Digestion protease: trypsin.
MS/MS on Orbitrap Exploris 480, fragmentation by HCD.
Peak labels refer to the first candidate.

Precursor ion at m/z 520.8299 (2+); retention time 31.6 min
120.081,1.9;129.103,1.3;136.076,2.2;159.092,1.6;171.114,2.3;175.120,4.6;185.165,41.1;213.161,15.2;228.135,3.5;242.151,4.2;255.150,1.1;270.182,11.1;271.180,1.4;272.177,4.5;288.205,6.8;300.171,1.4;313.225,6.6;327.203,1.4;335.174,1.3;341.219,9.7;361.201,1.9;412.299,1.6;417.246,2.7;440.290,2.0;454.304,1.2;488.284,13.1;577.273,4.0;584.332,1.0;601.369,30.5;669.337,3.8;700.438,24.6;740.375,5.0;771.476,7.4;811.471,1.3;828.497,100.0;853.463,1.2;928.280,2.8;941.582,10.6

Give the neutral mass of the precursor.
1039.645 Da, found by subtracting 1.00728 from the m/z and multiplying the difference by 2.

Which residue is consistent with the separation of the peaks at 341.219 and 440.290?
The gap comes to 99.071. The residue that fits is valine (V), residue mass 99.068.

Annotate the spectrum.
828.497 (y8), 185.165 (a2), 601.369 (y5), 700.438 (y6), 213.161 (b2), 488.284 (y4), 270.182 (b3), 941.582 (y9), 341.219 (b4), 771.476 (y7), 288.205 (y2), 313.225 (a4), 175.120 (y1), 242.151 (internal LGA), 228.135 (internal GAV), 417.246 (y3), 171.114 (internal LG), 440.290 (b5), 271.180 (y2-NH3), 811.471 (y8-NH3)

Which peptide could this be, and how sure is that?
VLGAVIAELR [99%]

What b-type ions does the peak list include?
b2, b3, b4 and b5.

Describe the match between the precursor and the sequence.
With a calculated m/z of 520.8268, the error comes to +6.0 ppm.

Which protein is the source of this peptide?
protein-glutamate O-methyltransferase (cheR-2, Q72AC1, Nitratidesulfovibrio vulgaris), residues 106 to 115.